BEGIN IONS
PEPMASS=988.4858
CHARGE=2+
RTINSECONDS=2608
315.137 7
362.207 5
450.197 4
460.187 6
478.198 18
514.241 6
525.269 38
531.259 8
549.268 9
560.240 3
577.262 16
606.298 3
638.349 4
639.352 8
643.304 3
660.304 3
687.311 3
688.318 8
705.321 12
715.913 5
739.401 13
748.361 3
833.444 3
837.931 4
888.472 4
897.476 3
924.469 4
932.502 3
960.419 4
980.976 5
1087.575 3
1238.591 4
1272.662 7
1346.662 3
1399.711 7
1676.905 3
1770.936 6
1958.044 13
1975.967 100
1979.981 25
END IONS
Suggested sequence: EGQYVGAGQSLFTIYTNK
Confidence: good, 90%
Mods: none
Mass error: -5.9 ppm
Bonds covered: 7 of 17
Taxon: Flavobacterium johnsoniae
Fragment matches: {"362.207": "y3", "450.197": "a4", "460.187": "b4-H2O", "478.198": "b4", "525.269": "y4", "549.268": "a5", "560.240": "b5-NH3", "577.262": "b5", "638.349": "y5", "687.311": "b7-H2O", "705.321": "b7", "739.401": "y6", "960.419": "b10-NH3", "1399.711": "y13"}

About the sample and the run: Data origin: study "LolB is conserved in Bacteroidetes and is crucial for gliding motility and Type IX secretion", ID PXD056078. Material from Flavobacterium johnsoniae was analysed. Digestion: trypsin. Data acquired on timsTOF Pro.